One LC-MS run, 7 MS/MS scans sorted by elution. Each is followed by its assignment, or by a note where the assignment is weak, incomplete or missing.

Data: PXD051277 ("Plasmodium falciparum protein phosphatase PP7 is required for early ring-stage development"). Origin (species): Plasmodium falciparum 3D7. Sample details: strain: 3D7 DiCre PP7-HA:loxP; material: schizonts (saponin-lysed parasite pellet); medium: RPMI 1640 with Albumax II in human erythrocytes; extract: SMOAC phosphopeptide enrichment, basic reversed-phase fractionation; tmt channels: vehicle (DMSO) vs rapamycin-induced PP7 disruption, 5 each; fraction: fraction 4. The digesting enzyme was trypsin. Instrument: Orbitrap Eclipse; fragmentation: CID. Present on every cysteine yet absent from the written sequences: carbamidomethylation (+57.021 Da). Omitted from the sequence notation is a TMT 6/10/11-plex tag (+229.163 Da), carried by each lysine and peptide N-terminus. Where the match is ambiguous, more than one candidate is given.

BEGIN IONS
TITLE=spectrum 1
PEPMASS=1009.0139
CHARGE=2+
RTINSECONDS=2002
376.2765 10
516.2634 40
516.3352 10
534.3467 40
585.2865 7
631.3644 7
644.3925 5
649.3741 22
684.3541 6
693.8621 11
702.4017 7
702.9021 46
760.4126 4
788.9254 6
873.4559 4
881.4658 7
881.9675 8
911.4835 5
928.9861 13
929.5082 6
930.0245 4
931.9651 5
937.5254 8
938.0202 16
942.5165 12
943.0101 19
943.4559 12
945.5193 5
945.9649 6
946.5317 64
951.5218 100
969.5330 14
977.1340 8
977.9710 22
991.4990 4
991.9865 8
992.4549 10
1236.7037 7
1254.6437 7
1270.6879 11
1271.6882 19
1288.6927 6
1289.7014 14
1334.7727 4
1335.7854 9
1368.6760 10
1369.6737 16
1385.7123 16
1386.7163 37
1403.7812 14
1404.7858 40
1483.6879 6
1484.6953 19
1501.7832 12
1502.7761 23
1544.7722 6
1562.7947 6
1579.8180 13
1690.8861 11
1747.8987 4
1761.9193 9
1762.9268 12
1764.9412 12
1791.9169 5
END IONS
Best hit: NGDS(+79.97)VKNDDSAK
Estimated probability: 99%
Formula: C72[13C]12H141N19[15N]3O32P
Intensity explained: 21%
Fragment annotation: {"b3": 516.2634, "y3": 534.3467, "y4": 649.3741, "b9-H3PO4": 1385.7123, "y9": 1501.7832, "b8-H3PO4": 1270.6879, "y3-H2O": 516.3352, "y1": 376.2765, "y4-H2O": 631.3644, "y9-H3PO4++": 702.4017, "b4-H3PO4": 585.2865, "b9": 1483.6879, "b5-H3PO4": 684.3541, "y8": 1334.7727}

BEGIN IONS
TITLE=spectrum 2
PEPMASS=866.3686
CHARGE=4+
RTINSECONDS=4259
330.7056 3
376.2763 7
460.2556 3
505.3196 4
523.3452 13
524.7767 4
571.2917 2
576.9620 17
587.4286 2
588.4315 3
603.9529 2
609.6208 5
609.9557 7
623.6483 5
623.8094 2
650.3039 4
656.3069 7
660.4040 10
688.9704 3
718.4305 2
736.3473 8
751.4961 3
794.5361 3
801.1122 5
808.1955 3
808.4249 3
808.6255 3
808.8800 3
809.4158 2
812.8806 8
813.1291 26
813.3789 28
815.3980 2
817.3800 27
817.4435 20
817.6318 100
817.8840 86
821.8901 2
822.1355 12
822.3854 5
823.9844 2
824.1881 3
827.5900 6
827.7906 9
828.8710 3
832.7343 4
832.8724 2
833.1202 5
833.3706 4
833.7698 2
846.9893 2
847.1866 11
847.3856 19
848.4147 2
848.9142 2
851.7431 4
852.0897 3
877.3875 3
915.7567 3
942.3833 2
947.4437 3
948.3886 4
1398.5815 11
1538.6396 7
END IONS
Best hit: NYNDMSTNNDGT(+79.97)PRSAAS(+79.97)EECVHFK
Estimated probability: 60%
Lower-ranked matches: NYNDMSTNNDGTPRS(+79.97)AAS(+79.97)EECVHFK (15%); NYNDMSTNNDGT(+79.97)PRS(+79.97)AASEECVHFK (10%); NYNDMS(+79.97)TNNDGTPRSAAS(+79.97)EECVHFK (5%); something unlisted (10%)
The fragments leave the site open.
Fragment annotation (top candidate): {"y2": 523.3452, "b10": 1398.5815, "y3": 660.4040, "b4": 736.3473, "y1": 376.2763, "y13+++ M+1": 609.9557, "b12-H3PO4": 1538.6396, "y13+++": 609.6208, "y6++": 524.7767, "y3++": 330.7056, "y5++": 460.2556, "y15+++": 688.9704, "y8-H3PO4++": 623.8094}

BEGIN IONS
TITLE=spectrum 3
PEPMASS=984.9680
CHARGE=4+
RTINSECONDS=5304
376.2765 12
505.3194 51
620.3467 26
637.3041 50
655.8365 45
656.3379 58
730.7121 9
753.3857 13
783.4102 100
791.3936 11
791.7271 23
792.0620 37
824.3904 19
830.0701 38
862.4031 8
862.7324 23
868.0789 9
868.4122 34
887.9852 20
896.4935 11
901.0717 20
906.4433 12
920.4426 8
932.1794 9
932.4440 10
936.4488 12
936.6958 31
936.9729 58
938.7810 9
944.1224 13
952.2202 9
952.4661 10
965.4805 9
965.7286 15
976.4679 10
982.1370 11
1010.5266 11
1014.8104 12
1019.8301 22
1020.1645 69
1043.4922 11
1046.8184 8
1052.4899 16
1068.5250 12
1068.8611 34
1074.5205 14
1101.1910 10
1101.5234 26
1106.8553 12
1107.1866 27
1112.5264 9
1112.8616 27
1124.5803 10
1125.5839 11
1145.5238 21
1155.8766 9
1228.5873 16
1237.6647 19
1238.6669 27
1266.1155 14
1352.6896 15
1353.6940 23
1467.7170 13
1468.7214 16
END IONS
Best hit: YEDSKNDENYKNS(+79.97)DDDINNIYDEK
Estimated probability: 85%
Lower-ranked matches: YEDSKNDENY(+79.97)KNSDDDINNIYDEK (10%)
The fragments leave the site open.
Formula: C154[13C]16H259N36[15N]4O64P
Intensity explained: 36%
Fragment annotation (top candidate): {"y4": 783.4102, "b7++ M+1": 656.3379, "y2": 505.3194, "b3": 637.3041, "b7++": 655.8365, "y8 M+1": 1238.6669, "y3": 620.3467, "y9 M+1": 1353.6940, "y8": 1237.6647, "y10 M+1": 1468.7214, "y9": 1352.6896, "y10": 1467.7170, "y1": 376.2765, "y5": 896.4935, "y7 M+1": 1125.5839, "y7": 1124.5803}

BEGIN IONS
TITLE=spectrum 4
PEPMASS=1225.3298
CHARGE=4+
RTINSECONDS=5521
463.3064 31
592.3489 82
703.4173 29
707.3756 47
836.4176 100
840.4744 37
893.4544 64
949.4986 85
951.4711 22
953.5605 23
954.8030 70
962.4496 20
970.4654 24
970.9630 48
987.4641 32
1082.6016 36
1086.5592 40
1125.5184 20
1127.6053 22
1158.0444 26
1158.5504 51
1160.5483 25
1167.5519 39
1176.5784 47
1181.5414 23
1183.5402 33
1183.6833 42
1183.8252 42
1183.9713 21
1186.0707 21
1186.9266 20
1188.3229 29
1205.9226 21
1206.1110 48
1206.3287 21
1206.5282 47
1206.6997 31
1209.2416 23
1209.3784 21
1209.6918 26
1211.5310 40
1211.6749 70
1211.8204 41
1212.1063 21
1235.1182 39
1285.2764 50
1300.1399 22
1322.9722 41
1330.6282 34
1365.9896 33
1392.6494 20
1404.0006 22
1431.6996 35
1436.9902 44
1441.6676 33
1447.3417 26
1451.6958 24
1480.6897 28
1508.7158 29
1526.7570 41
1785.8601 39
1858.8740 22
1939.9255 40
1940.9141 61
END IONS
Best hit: ITSTAHLENNTNNQGNGKDEYAS(+79.97)DTLLQDEHLEDESK
Estimated probability: 70%
Lower-ranked matches: ITSTAHLENNT(+79.97)NNQGNGKDEYASDTLLQDEHLEDESK (10%); ITSTAHLENNTNNQGNGKDEYASDT(+79.97)LLQDEHLEDESK (5%)
The fragments leave the site open.
Fragment annotation (top candidate): {"y5": 836.4176, "y6": 949.4986, "y3": 592.3489, "y13++": 893.4544, "y4": 707.3756, "y7": 1086.5592, "b6": 840.4744, "b8": 1082.6016, "y21-H3PO4++": 1431.6996, "y9": 1330.6282, "y10-NH3": 1441.6676, "y21+++": 987.4641, "y2": 463.3064, "b5": 703.4173, "y21++": 1480.6897, "b7": 953.5605}

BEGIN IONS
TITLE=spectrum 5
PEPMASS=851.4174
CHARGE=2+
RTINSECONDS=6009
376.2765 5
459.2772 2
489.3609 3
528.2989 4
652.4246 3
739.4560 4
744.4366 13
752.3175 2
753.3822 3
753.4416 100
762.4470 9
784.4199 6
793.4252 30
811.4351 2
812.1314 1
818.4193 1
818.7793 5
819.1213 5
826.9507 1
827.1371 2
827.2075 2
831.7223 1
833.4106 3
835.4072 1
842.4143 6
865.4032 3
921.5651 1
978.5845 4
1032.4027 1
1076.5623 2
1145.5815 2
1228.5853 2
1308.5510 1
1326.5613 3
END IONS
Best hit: TQS(+79.97)GS(+79.97)LSYLK
Estimated probability: 98%
Formula: C63[13C]8H120N14[15N]2O27P2
Intensity explained: 21%
Fragment annotation: {"prec-H2O++": 842.4143, "y1": 376.2765, "b3-H3PO4": 528.2989, "y7-H3PO4": 978.5845, "y4": 739.4560, "y3": 652.4246, "b6-H3PO4": 865.4032, "b9": 1326.5613, "y2": 489.3609, "b9-H3PO4": 1228.5853, "y7": 1076.5623, "b5-H3PO4": 752.3175, "b2": 459.2772, "y8-H3PO4": 1145.5815, "b7-H2O": 1032.4027, "y6-H3PO4": 921.5651, "b9-H2O": 1308.5510}

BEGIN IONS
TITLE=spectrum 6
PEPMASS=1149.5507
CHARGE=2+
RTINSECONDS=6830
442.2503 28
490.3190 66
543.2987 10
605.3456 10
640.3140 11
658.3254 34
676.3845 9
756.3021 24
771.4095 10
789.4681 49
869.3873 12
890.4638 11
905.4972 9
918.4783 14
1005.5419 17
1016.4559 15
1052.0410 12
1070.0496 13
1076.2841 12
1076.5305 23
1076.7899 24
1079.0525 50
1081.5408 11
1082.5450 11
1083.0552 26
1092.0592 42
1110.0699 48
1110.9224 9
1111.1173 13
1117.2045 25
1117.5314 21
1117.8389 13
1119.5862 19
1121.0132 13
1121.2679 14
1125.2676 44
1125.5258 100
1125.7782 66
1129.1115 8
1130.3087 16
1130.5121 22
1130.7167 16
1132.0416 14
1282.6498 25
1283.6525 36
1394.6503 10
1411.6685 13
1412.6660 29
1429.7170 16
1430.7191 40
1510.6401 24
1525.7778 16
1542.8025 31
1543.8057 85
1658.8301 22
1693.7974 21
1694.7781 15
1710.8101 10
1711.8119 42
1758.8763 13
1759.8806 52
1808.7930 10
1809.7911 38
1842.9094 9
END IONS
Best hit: ET(+79.97)TDLFYNTDLADNK
Estimated probability: 85%
Lower-ranked matches: ETT(+79.97)DLFYNTDLADNK (15%)
The fragments leave the site open.
Formula: C92[13C]8H155N20[15N]2O37P
Intensity explained: 32%
Fragment annotation (top candidate): {"y2": 490.3190, "y5": 789.4681, "y9 M+1": 1283.6525, "b4-H3PO4": 658.3254, "y11": 1542.8025, "b2-H3PO4": 442.2503, "y9": 1282.6498, "b4": 756.3021, "y8": 1119.5862, "y7": 1005.5419, "y10": 1429.7170, "y11-NH3": 1525.7778, "b6": 1016.4559, "b6-H3PO4": 918.4783, "y13": 1758.8763, "b10-H3PO4": 1411.6685, "b5": 869.3873, "b7-H3PO4 M+1": 1082.5450, "b7-H3PO4": 1081.5408, "b13-H3PO4": 1710.8101, "y3": 605.3456, "b13": 1808.7930, "b5-H3PO4": 771.4095, "b3-H3PO4": 543.2987, "y4": 676.3845}

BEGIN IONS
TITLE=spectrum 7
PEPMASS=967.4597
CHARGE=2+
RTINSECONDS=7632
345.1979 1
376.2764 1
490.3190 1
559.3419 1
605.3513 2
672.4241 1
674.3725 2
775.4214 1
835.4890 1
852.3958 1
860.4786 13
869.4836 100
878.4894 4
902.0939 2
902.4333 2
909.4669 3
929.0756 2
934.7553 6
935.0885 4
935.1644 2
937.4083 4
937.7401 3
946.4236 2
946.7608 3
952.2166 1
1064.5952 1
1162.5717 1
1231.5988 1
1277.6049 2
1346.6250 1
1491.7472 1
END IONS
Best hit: DFLS(+79.97)TQYLS(+79.97)NK
Estimated probability: 90%
Formula: C75[13C]8H132N16[15N]2O30P2
Intensity explained: 12%
Fragment annotation: {"b4-H3PO4": 674.3725, "b3": 605.3513, "b8": 1277.6049, "y10-H3PO4": 1491.7472, "b1": 345.1979, "b9-H3PO4": 1346.6250, "y7-H3PO4": 1064.5952, "y2": 490.3190, "y7": 1162.5717, "y4-H3PO4": 672.4241, "y3-H3PO4": 559.3419, "b5-H3PO4": 775.4214, "y1": 376.2764, "y5-H3PO4": 835.4890, "y8-H3PO4": 1231.5988}